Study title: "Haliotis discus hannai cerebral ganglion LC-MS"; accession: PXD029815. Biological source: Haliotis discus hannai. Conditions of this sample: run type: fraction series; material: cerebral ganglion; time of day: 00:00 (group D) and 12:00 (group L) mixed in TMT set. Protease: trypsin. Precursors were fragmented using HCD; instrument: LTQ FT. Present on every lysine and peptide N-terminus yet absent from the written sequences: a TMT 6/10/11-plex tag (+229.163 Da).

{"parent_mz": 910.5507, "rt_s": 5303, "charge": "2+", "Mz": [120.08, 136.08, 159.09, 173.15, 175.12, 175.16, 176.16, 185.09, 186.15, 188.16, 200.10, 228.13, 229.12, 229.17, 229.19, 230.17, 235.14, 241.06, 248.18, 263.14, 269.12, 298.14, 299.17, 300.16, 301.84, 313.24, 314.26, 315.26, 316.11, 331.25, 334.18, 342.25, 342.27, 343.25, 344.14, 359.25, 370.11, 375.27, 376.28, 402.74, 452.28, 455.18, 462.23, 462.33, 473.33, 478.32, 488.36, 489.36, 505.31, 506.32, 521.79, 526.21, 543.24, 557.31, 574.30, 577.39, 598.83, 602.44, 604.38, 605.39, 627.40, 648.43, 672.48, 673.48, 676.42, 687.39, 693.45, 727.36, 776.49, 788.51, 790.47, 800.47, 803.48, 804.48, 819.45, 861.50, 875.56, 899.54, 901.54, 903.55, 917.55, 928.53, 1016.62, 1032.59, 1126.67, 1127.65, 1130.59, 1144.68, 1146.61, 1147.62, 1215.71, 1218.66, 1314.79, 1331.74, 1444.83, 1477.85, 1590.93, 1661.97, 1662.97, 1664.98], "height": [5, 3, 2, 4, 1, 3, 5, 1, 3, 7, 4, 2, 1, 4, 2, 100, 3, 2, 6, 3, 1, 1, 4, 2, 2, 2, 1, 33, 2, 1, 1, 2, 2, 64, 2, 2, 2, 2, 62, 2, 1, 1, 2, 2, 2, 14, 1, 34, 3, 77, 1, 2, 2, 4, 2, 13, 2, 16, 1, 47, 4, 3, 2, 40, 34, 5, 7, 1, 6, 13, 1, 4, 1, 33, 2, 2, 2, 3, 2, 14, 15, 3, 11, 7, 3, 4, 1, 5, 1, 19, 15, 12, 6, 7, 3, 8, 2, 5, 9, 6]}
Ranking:
1. LYVAQVEN[+0.9840]ALLK (99%)
Mods: deamidation on N8
Calculated monoisotopic mass: 1819.0861 Da
Error: +0.4 ppm
Explained intensity: 84%
Bonds covered: 11 of 11
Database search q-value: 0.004
Order taken from the database: none
Peak labels:
376.28 → y1
489.36 → y2
602.44 → y3
673.48 → y4
788.51 → y5
917.55 → y6
1016.62 → y7
1144.68 → y8
1215.71 → y9
1314.79 → y10
1477.85 → y11
343.25 → b1
506.32 → b2
605.39 → b3
676.42 → b4
804.48 → b5
903.55 → b6
1032.59 → b7
1147.62 → b8
1218.66 → b9
1331.74 → b10
1444.83 → b11
359.25 → y1-NH3
899.54 → y6-H2O
1126.67 → y8-H2O
1127.65 → y8-NH3
1130.59 → b8-NH3
315.26 → a1
478.32 → a2
577.39 → a3
648.43 → a4
776.49 → a5
875.56 → a6
901.54 → parent-H2O++
200.10 → internal-AQ
228.13 → internal-QV
229.12 → internal-VE
235.14 → internal-YV-CO
263.14 → internal-YV
299.17 → internal-VAQ
300.16 → internal-N[+0.9840]AL
316.11 → internal-EN[+0.9840]A
334.18 → internal-YVA
344.14 → internal-VEN[+0.9840]
462.23 → internal-YVAQ
136.08 → Imm-Y
230.17 → cleaved tag